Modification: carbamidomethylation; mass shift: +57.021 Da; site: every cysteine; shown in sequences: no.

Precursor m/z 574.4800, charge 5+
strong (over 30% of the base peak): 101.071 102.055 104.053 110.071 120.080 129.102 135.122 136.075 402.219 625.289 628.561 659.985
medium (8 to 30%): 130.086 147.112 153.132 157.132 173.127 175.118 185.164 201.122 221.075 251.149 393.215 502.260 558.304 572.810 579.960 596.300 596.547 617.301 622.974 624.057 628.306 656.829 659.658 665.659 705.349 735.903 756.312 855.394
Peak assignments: 147.112 [y1 +K], 402.219 [y6(2+)], 705.349 [y11(2+)], 579.960 [y14(3+) +AEK], 622.974 [y15(3+) +E], 665.659 [y16(3+) +Q], 129.102 [y1-H2O], 130.086 [y1-NH3], 393.215 [y6-H2O(2+)], 625.289 [b5-H2O], 855.394 [b7-H2O], 102.055 [a1], 101.071 [Q immonium], 104.053 [M immonium], 136.075 [Y immonium]
Call: EDIERMVQEAEKYKAEDEKQRDK with an M+1 precursor
P(correct): 85%
PTMs: none | Monoisotopic mass: 2866.3767 Da | Share of listed intensity explained: 42% | Backbone bonds with an ion: 6 of 22 | From protein: Heat shock cognate 71 kDa protein (HSPA8, P11142) | Protein's organism: Homo sapiens | Order taken from the database: E1-V7, A10-K12, Y13-D17, E18-D22

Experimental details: Origin (species): Homo sapiens. Proteins were subjected to digestion with trypsin. Precursor fragmentation: HCD.